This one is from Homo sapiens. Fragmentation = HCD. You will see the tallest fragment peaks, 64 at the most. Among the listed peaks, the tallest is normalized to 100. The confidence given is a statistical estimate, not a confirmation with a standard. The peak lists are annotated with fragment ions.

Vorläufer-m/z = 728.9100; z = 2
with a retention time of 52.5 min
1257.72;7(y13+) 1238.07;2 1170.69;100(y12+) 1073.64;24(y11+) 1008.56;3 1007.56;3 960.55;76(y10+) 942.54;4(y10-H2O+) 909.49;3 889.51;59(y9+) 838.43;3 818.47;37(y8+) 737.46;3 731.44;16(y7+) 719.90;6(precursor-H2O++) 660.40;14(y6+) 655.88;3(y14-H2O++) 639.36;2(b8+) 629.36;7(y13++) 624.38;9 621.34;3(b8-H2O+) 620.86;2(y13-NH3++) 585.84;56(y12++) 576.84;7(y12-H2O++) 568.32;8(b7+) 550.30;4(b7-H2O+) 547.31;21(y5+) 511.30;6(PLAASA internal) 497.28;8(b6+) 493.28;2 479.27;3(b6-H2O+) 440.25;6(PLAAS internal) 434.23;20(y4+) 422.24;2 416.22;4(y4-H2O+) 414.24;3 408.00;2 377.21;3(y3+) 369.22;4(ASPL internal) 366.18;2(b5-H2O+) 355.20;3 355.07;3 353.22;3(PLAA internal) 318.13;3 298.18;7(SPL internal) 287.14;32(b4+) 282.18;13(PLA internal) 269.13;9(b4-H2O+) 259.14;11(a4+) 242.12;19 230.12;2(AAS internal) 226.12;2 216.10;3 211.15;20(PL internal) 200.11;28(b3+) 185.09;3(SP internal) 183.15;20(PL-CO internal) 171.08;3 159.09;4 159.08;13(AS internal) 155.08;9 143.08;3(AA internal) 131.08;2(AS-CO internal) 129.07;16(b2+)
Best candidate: GAASPLAASAILGTEK [99%]
Mods: none
Molecular formula: C63H109N17O22
Calculated monoisotopic mass: 1455.7933 Da
Cleavages seen: 12 of 15
Organism: Homo sapiens